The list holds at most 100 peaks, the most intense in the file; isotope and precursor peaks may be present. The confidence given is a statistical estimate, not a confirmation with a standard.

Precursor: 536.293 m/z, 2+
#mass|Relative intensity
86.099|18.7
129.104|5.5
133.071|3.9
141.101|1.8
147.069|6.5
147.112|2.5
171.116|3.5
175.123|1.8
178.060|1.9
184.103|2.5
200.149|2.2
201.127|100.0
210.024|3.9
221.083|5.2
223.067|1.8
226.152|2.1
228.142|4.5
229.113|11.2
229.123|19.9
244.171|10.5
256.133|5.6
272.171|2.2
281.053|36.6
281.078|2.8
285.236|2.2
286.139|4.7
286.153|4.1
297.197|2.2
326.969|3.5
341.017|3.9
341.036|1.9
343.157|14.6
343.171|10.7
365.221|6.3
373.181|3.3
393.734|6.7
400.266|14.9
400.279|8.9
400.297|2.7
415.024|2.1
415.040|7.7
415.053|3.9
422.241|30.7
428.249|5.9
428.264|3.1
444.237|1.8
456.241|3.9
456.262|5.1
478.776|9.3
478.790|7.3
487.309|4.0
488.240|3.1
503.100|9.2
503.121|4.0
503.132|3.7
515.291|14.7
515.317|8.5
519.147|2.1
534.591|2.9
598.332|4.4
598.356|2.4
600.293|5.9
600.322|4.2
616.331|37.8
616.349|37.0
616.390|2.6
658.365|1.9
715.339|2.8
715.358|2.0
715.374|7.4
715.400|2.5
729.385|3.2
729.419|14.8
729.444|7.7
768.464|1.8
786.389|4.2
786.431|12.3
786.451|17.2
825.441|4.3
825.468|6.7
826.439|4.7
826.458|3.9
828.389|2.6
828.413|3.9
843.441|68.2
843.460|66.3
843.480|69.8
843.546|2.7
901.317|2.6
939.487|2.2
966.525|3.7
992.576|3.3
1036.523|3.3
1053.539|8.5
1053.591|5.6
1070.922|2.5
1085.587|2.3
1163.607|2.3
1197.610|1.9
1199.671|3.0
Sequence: DLGGLTDRPK
Assignment confidence: 0.99
Also possible: nothing close
Modifications: none | Monoisotopic mass: 1070.5720 Da | Cleavages seen: 9 of 9 | Protein: 5-methyltetrahydropteroyltriglutamate--homocysteine methyltransferase (metE, A0ABN8VG45) | Protein positions: 237-246
Annotation:
ion	m/z
a2	201.127
y8	843.460
y5	616.349
y8 2+	422.241
imm(L/I)	86.099
y7	786.451
y3	400.266
y6	729.419
y4	515.291
b4	343.157
b2	229.113
y9 2+	478.776
y7 2+	393.734
y8-H2O	825.468
y6 2+	365.221
a5	428.249
y8-NH3	826.439
b3	286.139
y5-H2O	598.332
b5	456.241
b8	828.413
internal-TDR	373.181
y1	147.112
y2-H2O	226.152

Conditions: Derived from Streptomyces globisporus. Experimental condition: material: mycelium; setting: rhizosphere isolate of wild medicinal plants; medium: ISP-4 broth; time: 3 days growth; extract: intracellular proteins, tryptic digest. Proteolysis: trypsin. Spectra were acquired on TripleTOF 5600.